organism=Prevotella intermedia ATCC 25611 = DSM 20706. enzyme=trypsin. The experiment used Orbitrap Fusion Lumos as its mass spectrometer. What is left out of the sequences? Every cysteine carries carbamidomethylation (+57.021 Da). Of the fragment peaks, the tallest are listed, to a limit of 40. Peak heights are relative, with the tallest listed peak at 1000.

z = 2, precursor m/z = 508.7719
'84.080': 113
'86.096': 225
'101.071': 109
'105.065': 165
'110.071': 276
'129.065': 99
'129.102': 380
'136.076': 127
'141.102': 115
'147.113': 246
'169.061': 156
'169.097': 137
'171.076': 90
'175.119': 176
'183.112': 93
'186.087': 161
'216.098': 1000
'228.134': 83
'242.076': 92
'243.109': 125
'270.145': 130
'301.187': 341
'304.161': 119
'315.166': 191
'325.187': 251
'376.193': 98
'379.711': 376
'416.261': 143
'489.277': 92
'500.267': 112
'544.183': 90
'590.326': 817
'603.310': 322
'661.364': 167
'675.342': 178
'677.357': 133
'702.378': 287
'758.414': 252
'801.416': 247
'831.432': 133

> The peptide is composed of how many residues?
11 residues in total.

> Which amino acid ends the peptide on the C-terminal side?
That is lysine (K).

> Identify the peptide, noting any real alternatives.
  TNVVGGTSPGK [99%]

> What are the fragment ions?
147.113: y1+, 301.187: y3+, 603.310: y7+, 702.378: y8+, 216.098: b2+, 315.166: b3+, 129.102: y1-H2O+, 84.080: imm K-NH3

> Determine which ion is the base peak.
m/z 216.098 is assigned as b2+, that is, the first 2 residues (TN), charge 1+.

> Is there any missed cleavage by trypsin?
None.

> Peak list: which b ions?
b2 and b3.

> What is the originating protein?
Succinate--CoA ligase [ADP-forming] subunit alpha (sucD, A0A0H5B3L8), residues 33 to 43.